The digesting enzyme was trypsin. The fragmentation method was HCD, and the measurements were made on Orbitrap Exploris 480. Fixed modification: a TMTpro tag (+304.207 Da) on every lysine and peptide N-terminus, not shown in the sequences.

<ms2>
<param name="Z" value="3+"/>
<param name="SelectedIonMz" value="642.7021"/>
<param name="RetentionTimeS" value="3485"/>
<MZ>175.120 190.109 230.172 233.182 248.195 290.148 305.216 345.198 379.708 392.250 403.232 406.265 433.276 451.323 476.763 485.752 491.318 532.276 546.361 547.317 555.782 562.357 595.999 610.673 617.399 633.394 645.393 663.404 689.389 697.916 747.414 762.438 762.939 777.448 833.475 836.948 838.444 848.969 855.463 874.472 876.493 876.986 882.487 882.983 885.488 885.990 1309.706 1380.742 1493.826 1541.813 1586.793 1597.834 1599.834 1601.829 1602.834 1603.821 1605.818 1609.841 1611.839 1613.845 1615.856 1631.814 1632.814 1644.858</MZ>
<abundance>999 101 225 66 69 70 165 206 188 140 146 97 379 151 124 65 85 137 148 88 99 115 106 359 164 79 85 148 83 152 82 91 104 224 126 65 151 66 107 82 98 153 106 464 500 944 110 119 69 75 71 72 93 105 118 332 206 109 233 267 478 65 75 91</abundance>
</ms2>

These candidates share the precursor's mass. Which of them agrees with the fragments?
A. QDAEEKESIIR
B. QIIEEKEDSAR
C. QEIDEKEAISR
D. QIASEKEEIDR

(D)
Matching b and y ions: 6 for A, 7 for B, 5 for C and 17 for D.

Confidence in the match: confident, 99%
Matched peaks: 175.120 -> y1, 290.148 -> y2, 403.232 -> y3, 532.276 -> y4, 547.317 -> y6^2, 1309.706 -> y8, 1380.742 -> y9, 1493.826 -> y10, 747.414 -> y10^2, 433.276 -> b1, 546.361 -> b2, 617.399 -> b3, 833.475 -> b5, 633.394 -> b6^2, 697.916 -> b7^2, 762.438 -> b8^2, 876.493 -> b10^2, 305.216 -> tag ion, 762.939 -> b8^2 isotope